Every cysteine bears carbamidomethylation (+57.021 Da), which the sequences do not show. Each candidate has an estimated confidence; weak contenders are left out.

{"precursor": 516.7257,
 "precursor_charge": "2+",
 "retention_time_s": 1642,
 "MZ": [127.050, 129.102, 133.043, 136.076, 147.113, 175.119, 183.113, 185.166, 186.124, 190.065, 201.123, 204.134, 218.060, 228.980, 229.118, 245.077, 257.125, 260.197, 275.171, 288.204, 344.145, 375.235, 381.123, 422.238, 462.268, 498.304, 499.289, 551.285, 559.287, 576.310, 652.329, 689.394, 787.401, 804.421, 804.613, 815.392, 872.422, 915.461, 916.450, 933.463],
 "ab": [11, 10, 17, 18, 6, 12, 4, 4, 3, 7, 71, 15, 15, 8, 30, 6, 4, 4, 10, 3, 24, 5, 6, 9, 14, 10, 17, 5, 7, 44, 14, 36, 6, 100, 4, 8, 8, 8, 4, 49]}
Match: CGYTEFAGK 99%
PTMs: only the fixed ones; Monoisotopic mass: 1031.4382 Da; Share of listed intensity explained: 24%; Bond coverage: 8 of 8; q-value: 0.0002; Residues the ladder does not order: none
Fragment annotation:
  129.102 y1-H2O
  133.043 a1
  136.076 immonium Y
  147.113 y1
  186.124 y2-H2O
  190.065 a2
  204.134 y2
  218.060 b2
  275.171 y3
  381.123 b3
  422.238 y4
  551.285 y5
  652.329 y6
  815.392 y7
  872.422 y8

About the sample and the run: Sample conditions: organism: Metallosphaera javensis; material: whole cells; treatment: none (host monoculture). The digest was prepared with trypsin. Mass spectrometer Orbitrap Exploris 480, fragmentation HCD.